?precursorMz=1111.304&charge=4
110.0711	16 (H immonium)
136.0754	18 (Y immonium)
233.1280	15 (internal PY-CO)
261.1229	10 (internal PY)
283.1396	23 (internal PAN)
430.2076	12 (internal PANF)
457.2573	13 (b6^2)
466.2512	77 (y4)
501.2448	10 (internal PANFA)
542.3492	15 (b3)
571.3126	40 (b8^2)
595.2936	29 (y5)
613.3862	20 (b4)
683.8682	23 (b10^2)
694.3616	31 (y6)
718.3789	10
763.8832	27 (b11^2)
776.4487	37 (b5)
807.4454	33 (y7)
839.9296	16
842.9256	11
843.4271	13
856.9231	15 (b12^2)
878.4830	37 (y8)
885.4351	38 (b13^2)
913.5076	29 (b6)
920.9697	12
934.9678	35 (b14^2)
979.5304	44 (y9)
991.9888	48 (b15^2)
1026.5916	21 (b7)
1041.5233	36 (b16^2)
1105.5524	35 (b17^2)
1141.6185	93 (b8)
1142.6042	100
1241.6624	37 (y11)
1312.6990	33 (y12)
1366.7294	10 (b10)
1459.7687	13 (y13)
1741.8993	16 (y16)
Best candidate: [TMT6plex]-ALQAYHLDPQC[Carbamidomethyl]WGVNVQPYSGSPANFAVYTALVEPHGR (confident, 99%)
Chemical formula: C199[13C]4H298N53[15N]O57S | Matched intensity: 86% | Bond coverage: 24 of 37 | Measured neutral mass: 4441.187 Da

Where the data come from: The sample analysed here came from Mus musculus. Conditions of this sample: strain: C57BL/6N; sex: male and female mixed in TMT set. Digestion: trypsin. Mass spectrometer: Orbitrap Exploris 240. Fragmentation method: HCD.